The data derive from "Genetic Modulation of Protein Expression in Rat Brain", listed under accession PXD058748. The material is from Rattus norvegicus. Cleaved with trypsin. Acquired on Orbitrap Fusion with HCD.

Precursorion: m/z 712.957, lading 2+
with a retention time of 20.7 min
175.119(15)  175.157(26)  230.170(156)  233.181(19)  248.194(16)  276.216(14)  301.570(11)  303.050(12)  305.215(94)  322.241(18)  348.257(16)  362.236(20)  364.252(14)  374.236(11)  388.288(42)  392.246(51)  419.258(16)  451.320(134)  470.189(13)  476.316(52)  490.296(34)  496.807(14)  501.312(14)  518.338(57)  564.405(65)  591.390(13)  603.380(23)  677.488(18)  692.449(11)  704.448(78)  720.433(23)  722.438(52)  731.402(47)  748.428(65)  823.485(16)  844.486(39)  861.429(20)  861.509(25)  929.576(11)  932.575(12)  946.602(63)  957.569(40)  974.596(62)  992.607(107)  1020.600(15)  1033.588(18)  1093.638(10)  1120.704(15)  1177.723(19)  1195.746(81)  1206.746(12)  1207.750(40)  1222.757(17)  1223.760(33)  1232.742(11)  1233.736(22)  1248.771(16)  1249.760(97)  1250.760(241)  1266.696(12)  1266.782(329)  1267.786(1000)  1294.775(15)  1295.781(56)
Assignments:
451.320 y1
564.405 y2
677.488 y3
362.236 b1
518.338 b2
748.428 b4
861.509 b5
974.596 b6
501.312 b2-NH3
731.402 b4-NH3
844.486 b5-NH3
957.569 b6-NH3
591.390 a3
720.433 a4
946.602 a6
704.448 precursor-NH3(2+)
305.215 cleaved tag
Match: [TMTpro]-GRTEILK[TMTpro] (65%); alternatively [TMTpro]-GRTELLK[TMTpro] (35%)
Leucine and isoleucine cannot be told apart here.